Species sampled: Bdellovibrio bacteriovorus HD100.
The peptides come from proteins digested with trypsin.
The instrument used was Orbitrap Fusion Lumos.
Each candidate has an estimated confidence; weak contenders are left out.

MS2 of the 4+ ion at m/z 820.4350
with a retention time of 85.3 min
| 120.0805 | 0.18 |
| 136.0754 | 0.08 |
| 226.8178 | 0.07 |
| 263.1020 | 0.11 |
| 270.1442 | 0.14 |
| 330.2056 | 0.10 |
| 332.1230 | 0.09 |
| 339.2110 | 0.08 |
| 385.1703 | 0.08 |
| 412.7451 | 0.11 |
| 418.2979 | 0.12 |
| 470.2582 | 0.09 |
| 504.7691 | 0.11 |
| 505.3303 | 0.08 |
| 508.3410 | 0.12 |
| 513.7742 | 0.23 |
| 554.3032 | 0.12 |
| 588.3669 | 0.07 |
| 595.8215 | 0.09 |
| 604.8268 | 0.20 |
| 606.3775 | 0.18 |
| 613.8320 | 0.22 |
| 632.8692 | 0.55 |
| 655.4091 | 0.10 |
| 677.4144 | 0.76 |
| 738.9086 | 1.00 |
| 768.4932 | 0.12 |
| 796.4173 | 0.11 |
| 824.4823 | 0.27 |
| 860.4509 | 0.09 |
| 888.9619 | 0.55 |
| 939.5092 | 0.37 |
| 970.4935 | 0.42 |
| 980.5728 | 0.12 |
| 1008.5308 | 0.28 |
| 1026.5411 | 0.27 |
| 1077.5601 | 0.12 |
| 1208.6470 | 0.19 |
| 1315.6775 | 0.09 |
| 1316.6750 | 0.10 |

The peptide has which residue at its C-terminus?
K, lysine.

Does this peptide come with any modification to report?
Yes. Modification(s): a TMTpro tag on the N-terminus and a TMTpro tag on K24.

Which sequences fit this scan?
[TMTpro]-LSTAFDSVTLYGQDPDQRPDIFGK[TMTpro] (almost certain, 99%)

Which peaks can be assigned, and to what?
120.0805 (imm. F), 136.0754 (imm. Y), 263.1020 (FD internal), 418.2979 (b1), 505.3303 (b2), 508.3410 (y2), 588.3669 (b3-H2O), 606.3775 (b3), 632.8692 (y8^2), 655.4091 (y3), 677.4144 (b4), 738.9086 (y10^2), 768.4932 (y4), 796.4173 (y11^2), 824.4823 (b5), 860.4509 (y12^2), 888.9619 (y13^2), 939.5092 (b6), 970.4935 (y14^2), 980.5728 (y6), 1008.5308 (b7-H2O), 1026.5411 (b7), 1077.5601 (y16^2), 1208.6470 (b9-H2O)

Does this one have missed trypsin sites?
No.

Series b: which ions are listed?
b1, b2, b3, b4, b5, b6 and b7.

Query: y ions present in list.
y2, y3, y4, y6, y8, y10, y11, y12, y13, y14 and y16.